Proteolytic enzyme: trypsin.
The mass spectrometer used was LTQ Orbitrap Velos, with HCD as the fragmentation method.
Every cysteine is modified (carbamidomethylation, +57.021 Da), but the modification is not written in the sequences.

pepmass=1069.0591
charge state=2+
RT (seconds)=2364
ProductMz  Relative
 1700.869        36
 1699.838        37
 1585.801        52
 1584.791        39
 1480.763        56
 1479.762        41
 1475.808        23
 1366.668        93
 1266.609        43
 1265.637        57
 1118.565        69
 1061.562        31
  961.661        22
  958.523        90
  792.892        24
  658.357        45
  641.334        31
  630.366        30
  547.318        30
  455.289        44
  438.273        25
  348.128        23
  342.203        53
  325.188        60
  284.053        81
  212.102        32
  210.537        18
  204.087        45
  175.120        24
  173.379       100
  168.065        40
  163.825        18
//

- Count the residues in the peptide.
  Peptide length = 19 residues.

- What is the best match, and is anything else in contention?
  LPNLGYLTFCPSNLGTTLR
Probability correct: 0.99

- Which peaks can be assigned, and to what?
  {"175.120": "y1", "547.318": "y5", "958.523": "y9", "1118.565": "y10", "1265.637": "y11", "1366.668": "y12", "1479.762": "y13", "1699.838": "y15", "325.188": "b3", "438.273": "b4", "658.357": "b6", "641.334": "b6-17", "630.366": "a6", "212.102": "PN internal", "1480.763": "y13 M+1"}

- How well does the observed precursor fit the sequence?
  The error is -0.1 ppm relative to the theoretical m/z of 1069.0592.

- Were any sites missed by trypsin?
  Zero.